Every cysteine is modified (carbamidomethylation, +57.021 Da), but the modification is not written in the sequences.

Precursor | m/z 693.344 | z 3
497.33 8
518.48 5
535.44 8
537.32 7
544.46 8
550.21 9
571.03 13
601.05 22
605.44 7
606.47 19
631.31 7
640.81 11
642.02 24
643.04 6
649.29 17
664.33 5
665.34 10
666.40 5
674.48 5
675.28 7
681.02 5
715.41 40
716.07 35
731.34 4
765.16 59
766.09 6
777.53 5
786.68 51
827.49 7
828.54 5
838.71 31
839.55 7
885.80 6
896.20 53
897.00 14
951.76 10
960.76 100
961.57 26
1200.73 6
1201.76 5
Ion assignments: y4 at 497.33, y9^2 at 535.44, b5 at 550.21, y10^2 at 571.03, y11^2 or b12^2 at 606.47, b6-18 at 631.31, y17^3 at 640.81, y12^2 at 642.02, b6 at 649.29, y13^2 at 715.41, y14^2 at 765.16, y15^2 at 838.71, y16^2 at 896.20, y17^2 at 960.76
Peptide candidates: {"SAEDFVFAAASDEKLPQPR": "confident"}
Formula: C92H140N24O31; Calculated monoisotopic mass: 2077.0116 Da; Source protein: Cytoplasmic tRNA 2-thiolation protein 1 (NCS6, A8JF71); Location: 265-283; Taxon: Chlamydomonas reinhardtii; Residues the ladder does not order: S1-A2, S11-L15, P16-R19

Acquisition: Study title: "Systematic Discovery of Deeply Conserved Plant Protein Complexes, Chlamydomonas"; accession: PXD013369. Sample organism: Chlamydomonas reinhardtii. Conditions of this sample: run type: fraction series; strain: UTEX 2337 (cell wall-less); material: whole cells; extract: nuclear extract (CelLytic PN kit); method: size exclusion fractionation (BioSep-SEC-s4000), Orbitrap Fusion; fraction: 27. Proteins were cut into peptides with trypsin. MS2 resolution: low (0.5 m/z tolerance).